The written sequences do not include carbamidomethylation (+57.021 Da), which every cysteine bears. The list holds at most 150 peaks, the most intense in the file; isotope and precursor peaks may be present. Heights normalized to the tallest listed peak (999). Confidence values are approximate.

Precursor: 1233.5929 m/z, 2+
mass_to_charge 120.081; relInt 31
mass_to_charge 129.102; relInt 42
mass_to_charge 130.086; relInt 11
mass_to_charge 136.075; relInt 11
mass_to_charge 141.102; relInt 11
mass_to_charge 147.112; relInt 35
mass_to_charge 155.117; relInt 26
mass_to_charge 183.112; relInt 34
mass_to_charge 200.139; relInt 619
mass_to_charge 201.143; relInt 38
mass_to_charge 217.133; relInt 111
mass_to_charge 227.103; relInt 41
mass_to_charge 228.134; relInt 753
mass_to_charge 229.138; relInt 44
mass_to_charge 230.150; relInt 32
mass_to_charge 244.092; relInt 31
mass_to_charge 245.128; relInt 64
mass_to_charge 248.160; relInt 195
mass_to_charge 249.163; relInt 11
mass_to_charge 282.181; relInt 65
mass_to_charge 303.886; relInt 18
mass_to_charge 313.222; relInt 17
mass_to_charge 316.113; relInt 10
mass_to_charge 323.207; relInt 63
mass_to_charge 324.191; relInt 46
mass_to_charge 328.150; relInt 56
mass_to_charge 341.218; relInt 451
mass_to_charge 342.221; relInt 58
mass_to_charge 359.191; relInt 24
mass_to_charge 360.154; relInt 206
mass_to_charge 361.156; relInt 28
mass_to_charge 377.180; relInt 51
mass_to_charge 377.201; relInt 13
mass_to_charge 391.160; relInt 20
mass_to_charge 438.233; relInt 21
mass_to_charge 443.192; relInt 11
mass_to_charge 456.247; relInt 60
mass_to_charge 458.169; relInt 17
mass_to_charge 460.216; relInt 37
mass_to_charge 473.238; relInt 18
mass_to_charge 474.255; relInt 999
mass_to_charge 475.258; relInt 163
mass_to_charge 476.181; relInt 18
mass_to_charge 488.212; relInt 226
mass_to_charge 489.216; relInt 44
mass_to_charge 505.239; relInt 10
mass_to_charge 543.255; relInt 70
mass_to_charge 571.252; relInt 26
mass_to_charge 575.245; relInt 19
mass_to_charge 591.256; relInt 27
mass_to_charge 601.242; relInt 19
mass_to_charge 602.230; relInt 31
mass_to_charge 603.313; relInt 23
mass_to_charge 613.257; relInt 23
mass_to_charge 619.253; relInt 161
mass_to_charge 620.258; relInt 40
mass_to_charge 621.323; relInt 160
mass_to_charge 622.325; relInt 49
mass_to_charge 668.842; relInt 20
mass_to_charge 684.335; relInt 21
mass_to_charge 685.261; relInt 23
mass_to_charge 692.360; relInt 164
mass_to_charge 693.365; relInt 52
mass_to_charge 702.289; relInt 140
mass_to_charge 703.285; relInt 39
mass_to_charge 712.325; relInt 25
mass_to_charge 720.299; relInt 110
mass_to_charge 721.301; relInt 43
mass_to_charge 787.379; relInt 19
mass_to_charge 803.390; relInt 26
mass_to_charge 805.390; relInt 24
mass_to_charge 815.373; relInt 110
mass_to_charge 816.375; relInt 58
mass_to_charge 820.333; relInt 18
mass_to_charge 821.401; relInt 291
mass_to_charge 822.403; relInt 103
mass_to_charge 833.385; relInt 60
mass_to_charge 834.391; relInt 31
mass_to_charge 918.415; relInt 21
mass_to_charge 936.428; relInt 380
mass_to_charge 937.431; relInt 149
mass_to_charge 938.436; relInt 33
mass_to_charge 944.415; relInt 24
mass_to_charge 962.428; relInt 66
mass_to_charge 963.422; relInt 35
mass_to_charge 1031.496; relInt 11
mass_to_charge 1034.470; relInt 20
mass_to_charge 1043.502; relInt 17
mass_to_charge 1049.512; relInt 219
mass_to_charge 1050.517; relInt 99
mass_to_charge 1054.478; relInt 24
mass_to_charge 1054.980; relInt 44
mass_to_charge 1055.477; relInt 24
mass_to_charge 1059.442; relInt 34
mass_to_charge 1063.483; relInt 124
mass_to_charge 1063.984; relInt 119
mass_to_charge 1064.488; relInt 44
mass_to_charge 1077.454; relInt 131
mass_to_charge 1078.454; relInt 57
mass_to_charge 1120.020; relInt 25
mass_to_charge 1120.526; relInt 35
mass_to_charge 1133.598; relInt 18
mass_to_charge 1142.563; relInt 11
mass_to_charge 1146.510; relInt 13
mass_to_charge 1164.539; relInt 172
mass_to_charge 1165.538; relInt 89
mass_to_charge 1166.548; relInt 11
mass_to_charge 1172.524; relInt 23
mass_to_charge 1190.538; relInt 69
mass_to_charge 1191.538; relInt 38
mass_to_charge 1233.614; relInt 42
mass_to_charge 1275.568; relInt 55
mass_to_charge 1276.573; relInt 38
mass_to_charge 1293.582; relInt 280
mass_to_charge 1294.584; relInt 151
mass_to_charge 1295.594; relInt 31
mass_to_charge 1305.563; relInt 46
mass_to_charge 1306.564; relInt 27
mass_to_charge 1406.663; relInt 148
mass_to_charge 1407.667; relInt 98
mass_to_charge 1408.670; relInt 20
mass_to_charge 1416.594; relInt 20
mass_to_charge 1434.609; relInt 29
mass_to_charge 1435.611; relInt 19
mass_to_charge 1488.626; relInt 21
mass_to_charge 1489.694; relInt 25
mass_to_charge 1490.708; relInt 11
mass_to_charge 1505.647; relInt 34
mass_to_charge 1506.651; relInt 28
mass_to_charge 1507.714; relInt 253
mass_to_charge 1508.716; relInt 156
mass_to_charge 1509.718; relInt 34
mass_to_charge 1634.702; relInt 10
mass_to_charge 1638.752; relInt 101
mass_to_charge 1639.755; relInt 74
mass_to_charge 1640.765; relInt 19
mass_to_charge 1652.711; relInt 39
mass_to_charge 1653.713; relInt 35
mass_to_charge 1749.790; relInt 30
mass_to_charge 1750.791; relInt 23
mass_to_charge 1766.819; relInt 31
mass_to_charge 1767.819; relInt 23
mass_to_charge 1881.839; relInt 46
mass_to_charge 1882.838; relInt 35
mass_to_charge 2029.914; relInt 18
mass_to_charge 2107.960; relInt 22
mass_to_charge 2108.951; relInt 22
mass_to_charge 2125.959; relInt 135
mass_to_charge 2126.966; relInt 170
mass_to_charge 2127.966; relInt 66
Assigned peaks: 147.112 -> y1 +K, 248.160 -> y2 +T, 377.201 -> y3 +E, 474.255 -> y4 +P, 621.323 -> y5 +F, 692.360 -> y6 +A, 821.401 -> y7 +E, 936.428 -> y8 +N(+0.98), 1049.512 -> y9 +L, 1164.539 -> y10 +D, 1293.582 -> y11 +E, 1406.663 -> y12 +I, 1507.714 -> y13 +T, 1638.752 -> y14 +M, 1766.819 -> y15 +Q, 1881.839 -> y16 +D, 2125.959 -> y18 +PF, 1063.483 -> y18++, 1120.020 -> y19++ +I, 228.134 -> b2 +NL, 341.218 -> b3 +I, 129.102 -> y1-H2O, 130.086 -> y1-NH3, 230.150 -> y2-H2O, 359.191 -> y3-H2O, 456.247 -> y4-H2O, 603.313 -> y5-H2O, 803.390 -> y7-H2O, 918.415 -> y8-H2O, 1031.496 -> y9-H2O, 1275.568 -> y11-H2O, 1489.694 -> y13-H2O, 1749.790 -> y15-NH3, 2107.960 -> y18-H2O, 1054.478 -> y18-H2O++, 323.207 -> b3-H2O, 324.191 -> b3-NH3, 200.139 -> a2, 313.222 -> a3, 217.133 -> internal PF-CO, 227.103 -> internal PE, 244.092 -> internal DQ, 245.128 -> internal PF, 316.113 -> internal N(+0.98)EA, 328.150 -> internal PET, 360.154 -> internal PFD, 361.156 -> internal QMT, 391.160 -> internal FDQ, 473.238 -> internal IPFD, 476.181 -> internal DQMT, 488.212 -> internal PFDQ, 619.253 -> internal PFDQM, 720.299 -> internal PFDQMT, 120.081 -> imm F, 201.143 -> a2 iso1, 229.138 -> b2 iso1, 249.163 -> y2 iso1, 342.221 -> b3 iso1, 475.258 -> y4 iso1, 489.216 -> internal PFDQ iso1, 620.258 -> internal PFDQM iso1, 622.325 -> y5 iso1, 693.365 -> y6 iso1, 721.301 -> internal PFDQMT iso1, 822.403 -> y7 iso1, 937.431 -> y8 iso1, 938.436 -> y8 iso2, 1050.517 -> y9 iso1, 1054.980 -> y18-H2O++ iso1, 1055.477 -> y18-H2O++ iso2, 1063.984 -> y18++ iso1, 1064.488 -> y18++ iso2, 1120.526 -> y19++ iso1, 1165.538 -> y10 iso1, 1166.548 -> y10 iso2, 1276.573 -> y11-H2O iso1, 1294.584 -> y11 iso1, 1295.594 -> y11 iso2, 1407.667 -> y12 iso1, 1408.670 -> y12 iso2, 1490.708 -> y13-H2O iso1, 1508.716 -> y13 iso1, 1509.718 -> y13 iso2, 1639.755 -> y14 iso1, 1640.765 -> y14 iso2, 1750.791 -> y15-NH3 iso1, 1767.819 -> y15 iso1, 1882.838 -> y16 iso1, 2108.951 -> y18-H2O iso1, 2126.966 -> y18 iso1, 2127.966 -> y18 iso2
Likeliest peptide: NLIPFDQMTIEDLN(+0.98)EAFPETK, probability 0.99
Elemental formula: C110H168N24O38S
Explained intensity: 82%
Cleavages seen: 18 of 20
Protein: ATP synthase peripheral stalk subunit d, mitochondrial (ATP5PD, O75947)
Location: 124-144
Neutral mass: 2465.171 Da
Residues the ladder does not order: N1-L2, P4-F5

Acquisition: Organism: Homo sapiens. Recorded for this sample: material: right atrium biopsy; clinical group: mitral valve regurgitation; fraction: 12. The peptides result from digestion with trypsin. Mass spectrometer: Q Exactive. Fragmentation method: HCD.